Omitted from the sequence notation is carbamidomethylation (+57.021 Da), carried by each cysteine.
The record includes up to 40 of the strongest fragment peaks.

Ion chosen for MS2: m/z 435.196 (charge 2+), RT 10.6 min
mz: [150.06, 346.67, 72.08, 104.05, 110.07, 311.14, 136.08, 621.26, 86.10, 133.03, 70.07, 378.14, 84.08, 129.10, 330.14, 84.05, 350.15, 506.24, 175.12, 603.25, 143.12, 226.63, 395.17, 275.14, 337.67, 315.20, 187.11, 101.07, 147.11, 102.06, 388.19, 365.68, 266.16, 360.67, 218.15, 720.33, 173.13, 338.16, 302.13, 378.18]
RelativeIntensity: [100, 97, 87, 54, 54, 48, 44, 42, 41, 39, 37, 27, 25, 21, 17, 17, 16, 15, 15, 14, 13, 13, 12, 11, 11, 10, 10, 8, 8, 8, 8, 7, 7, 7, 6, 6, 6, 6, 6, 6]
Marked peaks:
  150.06 y1
  72.08 immonium V
  104.05 immonium M
  110.07 immonium H
  311.14 b5 2+
  621.26 b5
  378.14 b3
  84.08 immonium K-NH3
  84.05 a1
  350.15 a3
  506.24 b4
  603.25 b5-H2O
  101.07 immonium Q
  102.06 immonium E
  266.16 internal HK
  360.67 b6 2+
  720.33 b6
  302.13 b5-H2O 2+
Top hit: (-17.03)-QEHKDVM
Posterior probability: 98%
Matched intensity: 55%; Cleavages seen: 4 of 6; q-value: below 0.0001

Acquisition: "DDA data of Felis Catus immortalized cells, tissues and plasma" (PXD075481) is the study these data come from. The sample is from Felis catus. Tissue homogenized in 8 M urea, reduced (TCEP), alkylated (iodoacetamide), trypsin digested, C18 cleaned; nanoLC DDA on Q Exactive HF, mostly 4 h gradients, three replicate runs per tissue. Sample details: material: brain tissue; health: healthy. Digested with trypsin. The measurements used Q Exactive HF as the mass spectrometer and HCD for fragmentation.